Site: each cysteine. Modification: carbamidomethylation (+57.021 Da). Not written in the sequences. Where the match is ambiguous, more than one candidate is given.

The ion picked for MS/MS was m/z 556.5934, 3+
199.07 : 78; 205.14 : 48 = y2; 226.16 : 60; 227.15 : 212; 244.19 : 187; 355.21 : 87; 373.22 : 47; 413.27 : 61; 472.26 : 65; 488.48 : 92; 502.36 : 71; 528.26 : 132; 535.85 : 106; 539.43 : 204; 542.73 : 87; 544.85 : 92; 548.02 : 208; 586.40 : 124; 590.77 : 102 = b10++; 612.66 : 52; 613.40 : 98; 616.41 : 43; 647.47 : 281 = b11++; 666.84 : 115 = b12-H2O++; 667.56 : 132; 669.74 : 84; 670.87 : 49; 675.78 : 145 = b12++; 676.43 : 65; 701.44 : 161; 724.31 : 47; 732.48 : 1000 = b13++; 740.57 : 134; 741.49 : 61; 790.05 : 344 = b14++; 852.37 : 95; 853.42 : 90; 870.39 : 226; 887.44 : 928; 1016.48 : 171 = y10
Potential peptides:
1. DHHFDNVSDIIGLDA (fairly high)
Mods: none | Theoretical neutral mass: 1666.7587 Da | Mass error: -0.2 ppm | Bonds covered: 6 of 14 | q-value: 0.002 | From protein: Dihydroorotate dehydrogenase (quinone) (pyrD, A0A0H3KAP8) | Species: Staphylococcus aureus

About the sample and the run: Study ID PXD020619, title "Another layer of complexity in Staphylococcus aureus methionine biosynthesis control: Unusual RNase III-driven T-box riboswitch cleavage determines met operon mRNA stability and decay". Derived from Staphylococcus aureus subsp. aureus str. Newman. Cleavage enzyme: trypsin. Fragments were measured at unit resolution, so match them within 0.5 m/z.